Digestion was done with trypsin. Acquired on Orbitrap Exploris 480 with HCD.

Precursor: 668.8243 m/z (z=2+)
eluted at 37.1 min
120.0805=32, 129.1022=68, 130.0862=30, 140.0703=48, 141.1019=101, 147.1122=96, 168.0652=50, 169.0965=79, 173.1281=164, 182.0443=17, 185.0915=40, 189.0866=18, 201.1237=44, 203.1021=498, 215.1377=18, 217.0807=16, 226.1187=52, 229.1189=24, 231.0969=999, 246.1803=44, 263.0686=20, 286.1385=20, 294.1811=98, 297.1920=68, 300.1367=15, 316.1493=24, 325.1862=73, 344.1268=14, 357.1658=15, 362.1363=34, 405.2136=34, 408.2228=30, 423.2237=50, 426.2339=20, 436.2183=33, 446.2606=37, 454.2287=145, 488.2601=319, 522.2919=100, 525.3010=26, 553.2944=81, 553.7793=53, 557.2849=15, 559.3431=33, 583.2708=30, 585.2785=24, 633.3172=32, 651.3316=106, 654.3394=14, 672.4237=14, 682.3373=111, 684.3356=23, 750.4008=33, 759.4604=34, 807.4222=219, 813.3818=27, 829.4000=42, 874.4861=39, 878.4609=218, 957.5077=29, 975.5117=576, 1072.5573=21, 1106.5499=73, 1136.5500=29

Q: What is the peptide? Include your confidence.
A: TEMPAGVEVEFK, secure, 99%

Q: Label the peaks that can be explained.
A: y1 at 147.1122, y2 at 294.1811, y3 at 423.2237, y4 at 522.2919, y5 at 651.3316, y6 at 750.4008, y7 at 807.4222, y8 at 878.4609, y9 at 975.5117, y9^2+ at 488.2601, y10 at 1106.5499, y10^2+ at 553.7793, b2 at 231.0969, b3 at 362.1363, y1-H2O at 129.1022, y1-NH3 at 130.0862, y3-H2O at 405.2136, y5-H2O at 633.3172, y9-H2O at 957.5077, b3-H2O at 344.1268, a2 at 203.1021, int(PA-CO) at 141.1019, int(PA) at 169.0965, int(VE-CO) at 201.1237, int(PAG) at 226.1187, int(VE) at 229.1189, int(GVE) at 286.1385, int(MPA) at 300.1367, int(PAGV) at 325.1862, int(PAGVE) at 454.2287, int(PAGVEV) at 553.2944, immonium F at 120.0805

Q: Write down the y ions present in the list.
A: y1, y2, y3, y4, y5, y6, y7, y8, y9 and y10.

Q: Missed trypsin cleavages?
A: Count: 0.

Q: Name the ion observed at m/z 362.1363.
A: At m/z 362.1363 the ion is b3, which denotes the first 3 residues (TEM), charge 1+.